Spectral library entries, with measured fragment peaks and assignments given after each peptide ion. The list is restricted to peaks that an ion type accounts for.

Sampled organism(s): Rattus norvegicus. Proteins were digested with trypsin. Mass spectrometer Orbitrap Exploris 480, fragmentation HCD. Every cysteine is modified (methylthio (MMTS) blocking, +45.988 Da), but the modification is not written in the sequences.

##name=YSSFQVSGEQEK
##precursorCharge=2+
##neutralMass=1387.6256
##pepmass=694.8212
| m/z (Th) | norm. int. % | annotation |
| --- | --- | --- |
| 120.081 | 14 | immonium F |
| 129.102 | 23 | y1-18 |
| 130.086 | 9 | y1-17 |
| 136.076 | 65 | immonium Y |
| 147.112 | 17 | y1 |
| 187.071 | 8 | int. GE |
| 223.107 | 32 | a2 |
| 233.092 | 15 | b2-18 |
| 251.102 | 17 | b2 |
| 258.144 | 9 | y2-18 |
| 276.133 | 9 | int. FQ |
| 315.128 | 7 | int. GEQ |
| 320.127 | 39 | b3-18 |
| 338.132 | 8 | b3 |
| 363.165 | 11 | int. SFQ |
| 443.719 | 8 | y8-18^2+ |
| 450.198 | 7 | int. SSFQ |
| 560.763 | 9 | y10-18^2+ |
| 590.280 | 27 | y5 |
| 660.287 | 6 | y6-17 |
| 677.310 | 100 | y6 |
| 686.315 | 23 | parent-17^2+ |
| 776.381 | 58 | y7 |
| 886.421 | 7 | y8-18 |
| 887.409 | 25 | y8-17 |
| 904.437 | 31 | y8 |
| 1051.506 | 15 | y9 |
| 1138.544 | 33 | y10 |
| 1225.563 | 19 | y11 |
How sure: 0.99

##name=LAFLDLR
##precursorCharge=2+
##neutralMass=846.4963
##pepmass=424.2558
| m/z (Th) | norm. int. % | annotation |
| --- | --- | --- |
| 120.081 | 59 | immonium F |
| 157.134 | 63 | a2 |
| 158.092 | 2 | y1-17 |
| 175.119 | 15 | y1 |
| 185.129 | 38 | b2 |
| 191.118 | 4 | int. AF-28 |
| 201.124 | 3 | int. LD-28 |
| 219.112 | 4 | int. AF |
| 229.117 | 2 | int. LD |
| 233.165 | 15 | int. FL-28 |
| 261.160 | 4 | int. FL |
| 271.177 | 2 | y2-17 |
| 288.203 | 81 | y2 |
| 332.195 | 12 | b3 |
| 376.187 | 4 | int. FLD |
| 386.208 | 3 | y3-17 |
| 403.230 | 27 | y3 |
| 516.314 | 33 | y4 |
| 663.382 | 100 | y5 |
| 734.419 | 65 | y6 |
How sure: 0.95

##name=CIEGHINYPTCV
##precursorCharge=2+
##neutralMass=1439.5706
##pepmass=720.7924
| m/z (Th) | norm. int. % | annotation |
| --- | --- | --- |
| 110.071 | 21 | immonium H |
| 118.086 | 11 | y1 |
| 122.009 | 46 | a1 |
| 136.075 | 30 | immonium Y |
| 171.113 | 16 | int. PT-28 |
| 181.097 | 19 | int. PT-18 |
| 199.108 | 25 | int. PT |
| 235.093 | 39 | a2 |
| 251.053 | 9 | int. TC |
| 263.089 | 11 | b2 |
| 267.083 | 50 | y2 |
| 330.094 | 8 | int. PTC-18 |
| 348.106 | 7 | int. PTC |
| 368.129 | 6 | y3 |
| 437.216 | 5 | int. IEGH |
| 447.172 | 8 | y4-18 |
| 465.183 | 36 | y4 |
| 558.214 | 14 | a5 |
| 586.209 | 28 | b5 |
| 628.239 | 6 | y5 |
| 671.304 | 10 | a6 |
| 699.294 | 32 | b6 |
| 785.348 | 5 | a7 |
| 813.338 | 48 | b7 |
| 948.406 | 27 | a8 |
| 959.368 | 11 | b8-17 |
| 976.401 | 100 | b8 |
| 1156.493 | 23 | b10-18 |
| 1174.498 | 13 | b10 |
How sure: 0.99

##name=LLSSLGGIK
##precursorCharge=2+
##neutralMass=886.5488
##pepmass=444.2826
| m/z (Th) | norm. int. % | annotation |
| --- | --- | --- |
| 129.102 | 16 | y1-18 |
| 130.086 | 7 | y1-17 |
| 147.113 | 24 | y1 |
| 199.180 | 62 | a2 |
| 227.175 | 13 | b2 |
| 260.196 | 9 | y2 |
| 317.218 | 20 | y3 |
| 374.242 | 8 | y4 |
| 487.319 | 4 | y5 |
| 574.356 | 12 | y6 |
| 643.380 | 3 | y7-18 |
| 661.388 | 100 | y7 |
| 756.462 | 3 | y8-18 |
| 774.475 | 23 | y8 |
How sure: 0.99

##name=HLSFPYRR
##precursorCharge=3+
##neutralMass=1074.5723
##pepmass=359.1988
| m/z (Th) | norm. int. % | annotation |
| --- | --- | --- |
| 110.071 | 100 | immonium H |
| 112.087 | 2 | immonium R-17 |
| 120.081 | 18 | immonium F |
| 136.076 | 12 | immonium Y |
| 158.092 | 6 | y1-17 |
| 175.119 | 18 | y1 |
| 223.155 | 4 | a2 |
| 234.124 | 2 | b4-18^2+ |
| 251.152 | 4 | b2 |
| 338.181 | 2 | b3 |
| 494.281 | 8 | y3 |
| 591.334 | 4 | y4 |
How sure: 0.90

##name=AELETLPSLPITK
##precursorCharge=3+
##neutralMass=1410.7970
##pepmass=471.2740
| m/z (Th) | norm. int. % | annotation |
| --- | --- | --- |
| 129.102 | 55 | y1-18 |
| 130.087 | 19 | y1-17 |
| 147.113 | 50 | y1 |
| 173.092 | 34 | a2 |
| 201.087 | 55 | b2 |
| 248.161 | 30 | y2 |
| 280.164 | 16 | int. LPS-18 |
| 298.175 | 11 | int. LPS |
| 312.192 | 15 | int. TLP |
| 314.171 | 20 | b3 |
| 326.172 | 25 | int. LET-18 |
| 344.184 | 26 | int. LET |
| 378.235 | 82 | y7^2+ |
| 443.215 | 20 | b4 |
| 458.299 | 77 | y4 |
| 526.254 | 14 | b5-18 |
| 544.264 | 25 | b5 |
| 571.386 | 18 | y5 |
| 658.417 | 51 | y6 |
| 737.459 | 20 | y7-18 |
| 755.468 | 100 | y7 |
How sure: 0.99